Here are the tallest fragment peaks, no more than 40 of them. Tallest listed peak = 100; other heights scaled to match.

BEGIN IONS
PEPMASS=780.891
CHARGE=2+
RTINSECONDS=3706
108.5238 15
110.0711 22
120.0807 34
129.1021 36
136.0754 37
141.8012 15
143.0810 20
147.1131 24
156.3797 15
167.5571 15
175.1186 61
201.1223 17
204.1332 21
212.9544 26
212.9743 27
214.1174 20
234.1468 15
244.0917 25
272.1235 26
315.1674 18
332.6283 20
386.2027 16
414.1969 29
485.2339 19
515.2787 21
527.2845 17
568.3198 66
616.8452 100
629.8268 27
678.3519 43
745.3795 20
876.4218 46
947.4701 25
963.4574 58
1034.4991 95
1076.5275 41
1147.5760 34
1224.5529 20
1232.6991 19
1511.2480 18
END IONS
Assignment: AAAEAALSMAEEQIR
How sure: 0.99
Could also be: none
Mods: none; Theoretical neutral mass: 1559.7614 Da; Taxon: Bos taurus; Neutral mass: 1559.767 Da; Residues whose order the peaks leave open: E4-A5, A10-I14
Fragment annotation: 175.1186 = y1 | 963.4574 = y8 | 876.4218 = y7 | 1076.5275 = y9 | 1147.5760 = y10 | 414.1969 = b5 | 272.1235 = AAE internal | 143.0810 = b2 | 214.1174 = b3 | 745.3795 = y6 | 485.2339 = b6 | 386.2027 = a5

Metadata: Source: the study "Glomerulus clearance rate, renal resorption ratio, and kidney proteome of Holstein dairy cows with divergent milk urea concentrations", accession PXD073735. The material is from Bos taurus. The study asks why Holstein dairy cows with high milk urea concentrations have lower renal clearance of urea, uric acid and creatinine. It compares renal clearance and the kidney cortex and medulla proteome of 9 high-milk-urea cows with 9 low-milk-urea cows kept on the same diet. The sample: strain: German Holstein; material: kidney cortex and medulla; medium: total mixed ration, 15% crude protein. Digestion of the proteins employed trypsin. Run on Q Exactive HF.